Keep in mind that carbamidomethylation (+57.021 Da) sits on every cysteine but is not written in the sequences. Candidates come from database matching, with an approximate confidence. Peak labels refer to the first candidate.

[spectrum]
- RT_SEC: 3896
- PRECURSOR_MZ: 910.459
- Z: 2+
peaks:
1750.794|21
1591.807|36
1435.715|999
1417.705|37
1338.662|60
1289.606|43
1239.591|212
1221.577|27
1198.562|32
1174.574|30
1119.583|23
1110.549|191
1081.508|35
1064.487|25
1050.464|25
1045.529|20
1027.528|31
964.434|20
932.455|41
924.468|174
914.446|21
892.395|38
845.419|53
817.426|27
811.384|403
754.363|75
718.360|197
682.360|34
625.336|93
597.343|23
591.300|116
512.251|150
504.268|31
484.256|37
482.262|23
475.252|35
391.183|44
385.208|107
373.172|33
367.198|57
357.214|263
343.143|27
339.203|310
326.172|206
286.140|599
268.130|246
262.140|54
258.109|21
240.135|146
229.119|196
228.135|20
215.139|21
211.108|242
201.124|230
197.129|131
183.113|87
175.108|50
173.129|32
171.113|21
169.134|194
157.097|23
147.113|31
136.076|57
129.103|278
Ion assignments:
mz,ion
147.113,y1+ +K
262.140,y2+ +D
391.183,y3+ +E
504.268,y4+ +I
591.300,y5+ +S
754.363,y6+ +Y
811.384,y7+ +G
924.468,y8+ +I
1110.549,y9+ +W
1239.591,y10+ +E
1338.662,y11+ +V
1435.715,y12+ +P
718.360,y12++
1591.807,y14+ +GV
229.119,b2+ +EV
286.140,b3+ +G
385.208,b4+ +V
482.262,b5+ +P
129.103,y1-H2O+
373.172,y3-H2O+
1221.577,y10-H2O+
1417.705,y12-H2O+
211.108,b2-H2O+
268.130,b3-H2O+
367.198,b4-H2O+
201.124,a2+
357.214,a4+
157.097,internal-VG
169.134,internal-VP-CO
171.113,internal-IG
197.129,internal-VP
326.172,internal-PVE
512.251,internal-PVEW
625.336,internal-PVEWI
682.360,internal-PVEWIG
136.076,imm(Y)
ID: EVGVPVEWIGYSIEDK
Confidence in the match: almost certain
Next best: none
Formula: C84H126N18O27 | Theoretical neutral mass: 1818.9040 Da | Backbone bonds with an ion: 14 of 15 | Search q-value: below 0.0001 | From protein: Hypoxanthine phosphoribosyltransferase (GPY51_23075, A0A6L9JTS7) | Protein positions: 139-154 | Species: Photorhabdus laumondii | Measured neutral mass: 1818.903 Da | Residues the ladder does not order: E1-V2

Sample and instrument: Species sampled: Photorhabdus laumondii. Peptides were produced with trypsin as the protease. The peptides were measured on Q Exactive.